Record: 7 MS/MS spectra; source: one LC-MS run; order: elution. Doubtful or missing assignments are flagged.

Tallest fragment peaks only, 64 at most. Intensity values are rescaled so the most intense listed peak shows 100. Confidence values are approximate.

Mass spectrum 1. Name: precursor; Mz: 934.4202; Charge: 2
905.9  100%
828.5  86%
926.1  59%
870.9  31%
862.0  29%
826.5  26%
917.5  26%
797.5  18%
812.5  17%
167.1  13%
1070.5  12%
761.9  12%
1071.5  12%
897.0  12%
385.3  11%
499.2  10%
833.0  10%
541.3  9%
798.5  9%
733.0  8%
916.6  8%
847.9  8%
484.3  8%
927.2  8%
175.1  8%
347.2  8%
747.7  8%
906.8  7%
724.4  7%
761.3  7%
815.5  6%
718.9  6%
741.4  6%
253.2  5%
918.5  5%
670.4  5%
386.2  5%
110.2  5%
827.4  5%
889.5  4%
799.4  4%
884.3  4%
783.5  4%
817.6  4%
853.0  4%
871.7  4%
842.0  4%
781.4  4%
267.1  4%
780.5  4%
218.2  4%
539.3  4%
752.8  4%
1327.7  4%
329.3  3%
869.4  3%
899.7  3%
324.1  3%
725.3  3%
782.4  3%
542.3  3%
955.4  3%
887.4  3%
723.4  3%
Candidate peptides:
1. LRDNPQC[Carbamidomethyl]ADQEH[Carbamidomethyl]EAK (moderate, 70%)
Assignments:
905.9  100% = n/a
828.5  86% = n/a
926.1  59% = n/a
870.9  31% = n/a
862.0  29% = n/a
826.5  26% = n/a
917.5  26% = n/a
797.5  18% = n/a
812.5  17% = n/a
167.1  13% = n/a
1070.5  12% = b_9
761.9  12% = n/a
1071.5  12% = n/a
897.0  12% = n/a
385.3  11% = b_3
499.2  10% = b_4
833.0  10% = n/a
541.3  9% = y_4
798.5  9% = n/a
733.0  8% = n/a
916.6  8% = n/a
847.9  8% = n/a
484.3  8% = n/a
927.2  8% = n/a
175.1  8% = n/a
347.2  8% = y_3
747.7  8% = n/a
906.8  7% = n/a
724.4  7% = b_6
761.3  7% = n/a
815.5  6% = n/a
718.9  6% = n/a
741.4  6% = n/a
253.2  5% = b_2-NH3
918.5  5% = n/a
670.4  5% = y_5
386.2  5% = n/a
110.2  5% = n/a
827.4  5% = n/a
889.5  4% = n/a
799.4  4% = n/a
884.3  4% = b_7
783.5  4% = n/a
817.6  4% = n/a
853.0  4% = n/a
871.7  4% = n/a
842.0  4% = n/a
781.4  4% = y_6-NH3
267.1  4% = n/a
780.5  4% = y_6-H2O
218.2  4% = y_2
539.3  4% = n/a
752.8  4% = n/a
1327.7  4% = b_11
329.3  3% = y_3-H2O
869.4  3% = n/a
899.7  3% = n/a
324.1  3% = n/a
725.3  3% = b_6 isotope
782.4  3% = n/a
542.3  3% = y_4 isotope
955.4  3% = b_8
887.4  3% = n/a
723.4  3% = n/a

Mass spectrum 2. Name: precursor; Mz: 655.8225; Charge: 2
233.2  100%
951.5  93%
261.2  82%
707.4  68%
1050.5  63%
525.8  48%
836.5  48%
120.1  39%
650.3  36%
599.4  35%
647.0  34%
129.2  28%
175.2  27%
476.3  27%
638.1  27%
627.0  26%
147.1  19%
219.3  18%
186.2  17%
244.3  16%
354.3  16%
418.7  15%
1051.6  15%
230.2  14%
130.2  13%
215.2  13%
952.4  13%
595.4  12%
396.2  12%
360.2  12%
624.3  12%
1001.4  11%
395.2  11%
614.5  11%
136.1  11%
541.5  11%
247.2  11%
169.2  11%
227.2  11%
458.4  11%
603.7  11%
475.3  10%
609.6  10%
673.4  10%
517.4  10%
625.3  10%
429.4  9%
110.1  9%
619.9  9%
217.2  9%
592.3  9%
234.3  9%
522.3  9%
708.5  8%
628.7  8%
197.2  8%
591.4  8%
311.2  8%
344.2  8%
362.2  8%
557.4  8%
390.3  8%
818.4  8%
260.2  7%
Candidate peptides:
1. IFVDEGPSM[Dioxidation]KR (strong, 90%)
Assignments:
233.2  100% = a_2
951.5  93% = y_8
261.2  82% = b_2
707.4  68% = y_6
1050.5  63% = y_9
525.8  48% = y_9(2+)
836.5  48% = y_7
120.1  39% = Imm-F
650.3  36% = y_5
599.4  35% = y_10(2+)
647.0  34% = precursor-H2O(2+)
129.2  28% = n/a
175.2  27% = y_1
476.3  27% = y_8(2+)
638.1  27% = n/a
627.0  26% = n/a
147.1  19% = n/a
219.3  18% = n/a
186.2  17% = n/a
244.3  16% = n/a
354.3  16% = y_6(2+)
418.7  15% = y_7(2+)
1051.6  15% = y_9 isotope
230.2  14% = n/a
130.2  13% = n/a
215.2  13% = n/a
952.4  13% = y_8 isotope
595.4  12% = n/a
396.2  12% = n/a
360.2  12% = b_3
624.3  12% = n/a
1001.4  11% = n/a
395.2  11% = n/a
614.5  11% = n/a
136.1  11% = n/a
541.5  11% = n/a
247.2  11% = n/a
169.2  11% = n/a
227.2  11% = n/a
458.4  11% = n/a
603.7  11% = n/a
475.3  10% = b_4
609.6  10% = n/a
673.4  10% = n/a
517.4  10% = n/a
625.3  10% = n/a
429.4  9% = n/a
110.1  9% = n/a
619.9  9% = n/a
217.2  9% = n/a
592.3  9% = n/a
234.3  9% = n/a
522.3  9% = n/a
708.5  8% = y_6 isotope
628.7  8% = n/a
197.2  8% = n/a
591.4  8% = n/a
311.2  8% = n/a
344.2  8% = n/a
362.2  8% = n/a
557.4  8% = n/a
390.3  8% = n/a
818.4  8% = y_7-H2O
260.2  7% = n/a

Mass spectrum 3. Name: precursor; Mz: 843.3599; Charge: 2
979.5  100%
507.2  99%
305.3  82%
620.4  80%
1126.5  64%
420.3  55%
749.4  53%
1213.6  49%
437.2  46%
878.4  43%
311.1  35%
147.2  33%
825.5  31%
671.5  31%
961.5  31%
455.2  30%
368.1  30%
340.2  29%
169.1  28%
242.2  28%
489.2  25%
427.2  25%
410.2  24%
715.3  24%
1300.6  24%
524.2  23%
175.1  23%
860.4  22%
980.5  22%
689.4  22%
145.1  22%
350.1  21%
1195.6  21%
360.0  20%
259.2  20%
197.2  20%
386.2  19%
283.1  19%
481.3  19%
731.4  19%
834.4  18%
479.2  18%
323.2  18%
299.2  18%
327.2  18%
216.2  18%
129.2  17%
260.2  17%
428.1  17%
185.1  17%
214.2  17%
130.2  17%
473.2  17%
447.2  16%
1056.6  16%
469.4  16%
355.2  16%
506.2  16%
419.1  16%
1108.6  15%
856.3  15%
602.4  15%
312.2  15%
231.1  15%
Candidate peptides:
1. GSD[Dehydrated]GSSSFTEELSDGTK (weak, 50%)
2. GSDGS[Dehydrated]SSFTEELSDGTK (very weak, 25%)
3. GS[Dehydrated]DGSSSFTEELSDGTK (very weak, 10%)
Localization is not certain.
Assignments (top candidate):
979.5  100% = y_9
507.2  99% = y_5
305.3  82% = y_3
620.4  80% = y_6
1126.5  64% = y_10
420.3  55% = y_4
749.4  53% = y_7
1213.6  49% = y_11
437.2  46% = n/a
878.4  43% = y_8
311.1  35% = n/a
147.2  33% = y_1
825.5  31% = n/a
671.5  31% = n/a
961.5  31% = n/a
455.2  30% = b_6-H2O
368.1  30% = b_5-H2O
340.2  29% = n/a
169.1  28% = n/a
242.2  28% = b_3
489.2  25% = y_5-H2O
427.2  25% = n/a
410.2  24% = n/a
715.3  24% = n/a
1300.6  24% = y_12
524.2  23% = n/a
175.1  23% = n/a
860.4  22% = y_8-H2O
980.5  22% = y_9 isotope
689.4  22% = b_8-H2O
145.1  22% = b_2
350.1  21% = n/a
1195.6  21% = y_11-H2O
360.0  20% = n/a
259.2  20% = n/a
197.2  20% = n/a
386.2  19% = b_5
283.1  19% = n/a
481.3  19% = n/a
731.4  19% = y_7-H2O
834.4  18% = precursor-H2O(2+)
479.2  18% = n/a
323.2  18% = n/a
299.2  18% = b_4
327.2  18% = n/a
216.2  18% = n/a
129.2  17% = y_1-H2O
260.2  17% = n/a
428.1  17% = n/a
185.1  17% = n/a
214.2  17% = a_3
130.2  17% = n/a
473.2  17% = b_6
447.2  16% = n/a
1056.6  16% = n/a
469.4  16% = n/a
355.2  16% = n/a
506.2  16% = n/a
419.1  16% = n/a
1108.6  15% = y_10-H2O
856.3  15% = n/a
602.4  15% = y_6-H2O
312.2  15% = n/a
231.1  15% = y_2-NH3

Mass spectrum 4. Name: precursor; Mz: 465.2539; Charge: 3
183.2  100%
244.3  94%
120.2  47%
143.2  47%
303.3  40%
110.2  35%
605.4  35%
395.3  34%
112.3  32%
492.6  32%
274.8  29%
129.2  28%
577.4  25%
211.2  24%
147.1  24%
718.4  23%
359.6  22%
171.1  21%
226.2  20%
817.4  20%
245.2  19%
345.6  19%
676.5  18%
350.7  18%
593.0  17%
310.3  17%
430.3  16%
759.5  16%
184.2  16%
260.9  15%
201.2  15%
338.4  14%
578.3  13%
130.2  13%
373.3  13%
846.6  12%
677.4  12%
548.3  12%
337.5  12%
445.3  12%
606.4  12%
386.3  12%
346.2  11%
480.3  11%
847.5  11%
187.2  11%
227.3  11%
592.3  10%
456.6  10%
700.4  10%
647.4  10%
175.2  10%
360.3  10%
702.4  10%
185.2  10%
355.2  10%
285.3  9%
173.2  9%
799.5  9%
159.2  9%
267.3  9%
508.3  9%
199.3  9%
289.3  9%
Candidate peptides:
1. [Delta:H(2)C(2)]-ALAEHGIVFGEPK (moderate, 80%)
Assignments:
183.2  100% = a_2
244.3  94% = y_2
120.2  47% = Imm-F
143.2  47% = n/a
303.3  40% = b_6(2+)
110.2  35% = Imm-H
605.4  35% = b_6
395.3  34% = y_7(2+)
112.3  32% = n/a
492.6  32% = y_9(2+)
274.8  29% = b_5(2+)
129.2  28% = y_1-H2O
577.4  25% = y_5
211.2  24% = b_2
147.1  24% = y_1
718.4  23% = b_7
359.6  22% = n/a
171.1  21% = n/a
226.2  20% = y_2-H2O
817.4  20% = b_8
245.2  19% = n/a
345.6  19% = n/a
676.5  18% = y_6
350.7  18% = n/a
593.0  17% = n/a
310.3  17% = n/a
430.3  16% = y_4
759.5  16% = n/a
184.2  16% = n/a
260.9  15% = n/a
201.2  15% = n/a
338.4  14% = n/a
578.3  13% = n/a
130.2  13% = n/a
373.3  13% = y_3
846.6  12% = y_8
677.4  12% = n/a
548.3  12% = b_5
337.5  12% = n/a
445.3  12% = n/a
606.4  12% = b_6 isotope
386.3  12% = n/a
346.2  11% = n/a
480.3  11% = n/a
847.5  11% = n/a
187.2  11% = n/a
227.3  11% = n/a
592.3  10% = y_11(2+)
456.6  10% = n/a
700.4  10% = n/a
647.4  10% = n/a
175.2  10% = n/a
360.3  10% = n/a
702.4  10% = n/a
185.2  10% = n/a
355.2  10% = y_3-H2O
285.3  9% = n/a
173.2  9% = n/a
799.5  9% = b_8-H2O
159.2  9% = n/a
267.3  9% = n/a
508.3  9% = n/a
199.3  9% = n/a
289.3  9% = n/a

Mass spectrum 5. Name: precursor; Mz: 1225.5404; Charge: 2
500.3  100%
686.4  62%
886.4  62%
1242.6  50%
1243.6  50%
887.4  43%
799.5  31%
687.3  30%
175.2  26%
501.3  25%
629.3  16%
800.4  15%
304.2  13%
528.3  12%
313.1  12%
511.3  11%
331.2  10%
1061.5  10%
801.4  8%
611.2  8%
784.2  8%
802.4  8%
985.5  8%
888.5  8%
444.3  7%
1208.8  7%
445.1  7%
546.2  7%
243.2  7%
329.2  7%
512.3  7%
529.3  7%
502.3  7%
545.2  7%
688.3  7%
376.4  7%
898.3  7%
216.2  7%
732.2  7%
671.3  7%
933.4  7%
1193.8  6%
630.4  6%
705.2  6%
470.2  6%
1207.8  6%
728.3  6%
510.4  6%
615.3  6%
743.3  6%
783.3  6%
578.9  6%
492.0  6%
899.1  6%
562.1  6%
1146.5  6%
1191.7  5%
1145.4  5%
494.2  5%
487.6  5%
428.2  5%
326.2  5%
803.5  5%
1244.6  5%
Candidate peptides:
1. SN[Deamidated]QNTC[Carbamidomethyl]INQM[Oxidation]PC[Carbamidomethyl]VSLGEPVER (moderate, 75%)
2. SNQ[Deamidated]NTC[Carbamidomethyl]INQM[Oxidation]PC[Carbamidomethyl]VSLGEPVER (very weak, 10%)
3. SNQNTC[Carbamidomethyl]IN[Deamidated]QM[Oxidation]PC[Carbamidomethyl]VSLGEPVER (very weak, 10%)
Localization is not certain.
Assignments (top candidate):
500.3  100% = y_4
686.4  62% = y_6
886.4  62% = y_8
1242.6  50% = y_11
1243.6  50% = n/a
887.4  43% = y_8 isotope
799.5  31% = y_7
687.3  30% = y_6 isotope
175.2  26% = y_1
501.3  25% = y_4 isotope
629.3  16% = y_5
800.4  15% = y_7 isotope
304.2  13% = y_2
528.3  12% = b_5-H2O
313.1  12% = b_3-H2O
511.3  11% = n/a
331.2  10% = b_3
1061.5  10% = b_9
801.4  8% = n/a
611.2  8% = y_5-H2O
784.2  8% = n/a
802.4  8% = n/a
985.5  8% = y_9
888.5  8% = n/a
444.3  7% = n/a
1208.8  7% = n/a
445.1  7% = n/a
546.2  7% = b_5
243.2  7% = n/a
329.2  7% = n/a
512.3  7% = n/a
529.3  7% = n/a
502.3  7% = n/a
545.2  7% = n/a
688.3  7% = n/a
376.4  7% = n/a
898.3  7% = n/a
216.2  7% = n/a
732.2  7% = n/a
671.3  7% = n/a
933.4  7% = b_8
1193.8  6% = n/a
630.4  6% = y_5 isotope
705.2  6% = n/a
470.2  6% = n/a
1207.8  6% = n/a
728.3  6% = n/a
510.4  6% = n/a
615.3  6% = n/a
743.3  6% = n/a
783.3  6% = n/a
578.9  6% = n/a
492.0  6% = n/a
899.1  6% = n/a
562.1  6% = n/a
1146.5  6% = n/a
1191.7  5% = n/a
1145.4  5% = n/a
494.2  5% = n/a
487.6  5% = n/a
428.2  5% = b_4-NH3
326.2  5% = n/a
803.5  5% = n/a
1244.6  5% = n/a

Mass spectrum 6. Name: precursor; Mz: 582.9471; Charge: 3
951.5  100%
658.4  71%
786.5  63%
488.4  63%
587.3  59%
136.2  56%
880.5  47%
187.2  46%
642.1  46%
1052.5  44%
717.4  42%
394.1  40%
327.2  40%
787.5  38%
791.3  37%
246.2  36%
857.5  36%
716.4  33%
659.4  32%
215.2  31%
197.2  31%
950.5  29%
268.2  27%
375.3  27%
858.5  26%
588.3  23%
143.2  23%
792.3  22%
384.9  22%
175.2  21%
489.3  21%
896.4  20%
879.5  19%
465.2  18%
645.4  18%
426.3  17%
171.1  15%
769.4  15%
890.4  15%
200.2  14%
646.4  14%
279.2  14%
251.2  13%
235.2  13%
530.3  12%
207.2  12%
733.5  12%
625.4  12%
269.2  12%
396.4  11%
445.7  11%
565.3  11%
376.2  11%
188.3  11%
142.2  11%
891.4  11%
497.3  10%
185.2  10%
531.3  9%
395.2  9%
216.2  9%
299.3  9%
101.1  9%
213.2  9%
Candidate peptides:
1. YDDAPNN[Deamidated]VAQAVIEAR (weak, 50%)
2. YDDAPN[Deamidated]NVAQAVIEAR (weak, 45%)
Localization is not certain.
Assignments (top candidate):
951.5  100% = n/a
658.4  71% = y_6
786.5  63% = y_7
488.4  63% = y_4
587.3  59% = y_5
136.2  56% = Imm-Y
880.5  47% = n/a
187.2  46% = n/a
642.1  46% = y_12(2+)
1052.5  44% = n/a
717.4  42% = n/a
394.1  40% = b_3
327.2  40% = n/a
787.5  38% = y_7 isotope
791.3  37% = b_7
246.2  36% = y_2
857.5  36% = y_8
716.4  33% = n/a
659.4  32% = y_6 isotope
215.2  31% = n/a
197.2  31% = n/a
950.5  29% = n/a
268.2  27% = n/a
375.3  27% = y_3
858.5  26% = n/a
588.3  23% = y_5 isotope
143.2  23% = n/a
792.3  22% = b_7 isotope
384.9  22% = n/a
175.2  21% = y_1
489.3  21% = y_4 isotope
896.4  20% = n/a
879.5  19% = n/a
465.2  18% = b_4
645.4  18% = n/a
426.3  17% = n/a
171.1  15% = n/a
769.4  15% = y_7-NH3
890.4  15% = b_8
200.2  14% = n/a
646.4  14% = n/a
279.2  14% = b_2
251.2  13% = a_2
235.2  13% = n/a
530.3  12% = n/a
207.2  12% = n/a
733.5  12% = n/a
625.4  12% = n/a
269.2  12% = n/a
396.4  11% = n/a
445.7  11% = b_8(2+)
565.3  11% = n/a
376.2  11% = n/a
188.3  11% = n/a
142.2  11% = n/a
891.4  11% = b_8 isotope
497.3  10% = n/a
185.2  10% = n/a
531.3  9% = n/a
395.2  9% = b_3 isotope
216.2  9% = n/a
299.3  9% = n/a
101.1  9% = n/a
213.2  9% = n/a

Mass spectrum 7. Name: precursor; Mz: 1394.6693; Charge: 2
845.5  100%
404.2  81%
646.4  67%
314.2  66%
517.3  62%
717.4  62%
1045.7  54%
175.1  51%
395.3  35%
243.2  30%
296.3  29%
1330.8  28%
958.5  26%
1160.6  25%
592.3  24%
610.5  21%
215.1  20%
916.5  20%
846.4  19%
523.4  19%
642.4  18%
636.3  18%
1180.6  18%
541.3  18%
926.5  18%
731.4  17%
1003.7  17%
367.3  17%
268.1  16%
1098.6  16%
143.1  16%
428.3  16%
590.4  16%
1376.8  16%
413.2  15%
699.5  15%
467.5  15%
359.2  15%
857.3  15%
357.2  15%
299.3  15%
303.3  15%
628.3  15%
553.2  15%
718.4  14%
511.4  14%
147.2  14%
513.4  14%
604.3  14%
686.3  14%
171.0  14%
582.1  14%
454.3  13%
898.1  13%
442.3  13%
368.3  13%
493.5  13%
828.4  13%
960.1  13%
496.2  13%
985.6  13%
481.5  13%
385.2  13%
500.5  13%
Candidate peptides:
1. ELAVQSAN[Ammonia-loss]STNSQSDLDSIQAEITQR (very weak, 30%)
2. ELAVQSANSTN[Ammonia-loss]SQSDLDSIQAEITQR (very weak, 25%)
3. ELAVQSANSTNSQ[Ammonia-loss]SDLDSIQAEITQR (very weak, 15%)
Localization is not certain.
Assignments (top candidate):
845.5  100% = y_7
404.2  81% = y_3
646.4  67% = y_5
314.2  66% = b_3
517.3  62% = y_4
717.4  62% = y_6
1045.7  54% = y_9 or y_19(2+)
175.1  51% = y_1
395.3  35% = b_4-H2O
243.2  30% = b_2
296.3  29% = b_3-H2O
1330.8  28% = n/a
958.5  26% = y_8
1160.6  25% = y_10
592.3  24% = n/a
610.5  21% = n/a
215.1  20% = a_2
916.5  20% = n/a
846.4  19% = y_7 isotope
523.4  19% = b_5-H2O
642.4  18% = n/a
636.3  18% = n/a
1180.6  18% = n/a
541.3  18% = b_5
926.5  18% = n/a
731.4  17% = n/a
1003.7  17% = n/a
367.3  17% = n/a
268.1  16% = n/a
1098.6  16% = b_11
143.1  16% = n/a
428.3  16% = n/a
590.4  16% = n/a
1376.8  16% = n/a
413.2  15% = b_4
699.5  15% = b_7 or y_6-H2O
467.5  15% = n/a
359.2  15% = n/a
857.3  15% = n/a
357.2  15% = n/a
299.3  15% = n/a
303.3  15% = y_2
628.3  15% = b_6
553.2  15% = n/a
718.4  14% = y_6 isotope
511.4  14% = n/a
147.2  14% = n/a
513.4  14% = a_5
604.3  14% = n/a
686.3  14% = n/a
171.0  14% = n/a
582.1  14% = n/a
454.3  13% = n/a
898.1  13% = n/a
442.3  13% = n/a
368.3  13% = n/a
493.5  13% = n/a
828.4  13% = n/a
960.1  13% = n/a
496.2  13% = n/a
985.6  13% = n/a
481.5  13% = n/a
385.2  13% = a_4
500.5  13% = n/a

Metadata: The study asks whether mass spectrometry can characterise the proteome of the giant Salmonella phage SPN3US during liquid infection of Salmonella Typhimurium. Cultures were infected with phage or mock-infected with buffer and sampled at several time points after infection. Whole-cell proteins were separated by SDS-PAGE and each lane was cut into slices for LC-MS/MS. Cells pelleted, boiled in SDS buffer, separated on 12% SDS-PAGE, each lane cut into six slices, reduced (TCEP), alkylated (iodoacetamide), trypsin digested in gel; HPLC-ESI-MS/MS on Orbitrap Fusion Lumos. Conditions of this sample: organism: Salmonella enterica serovar Typhimurium; material: cells; medium: M9CA medium with glucose. The proteins had been digested by trypsin. The mass spectrometer was Orbitrap Fusion Lumos. MS2 resolution: low (0.5 m/z tolerance).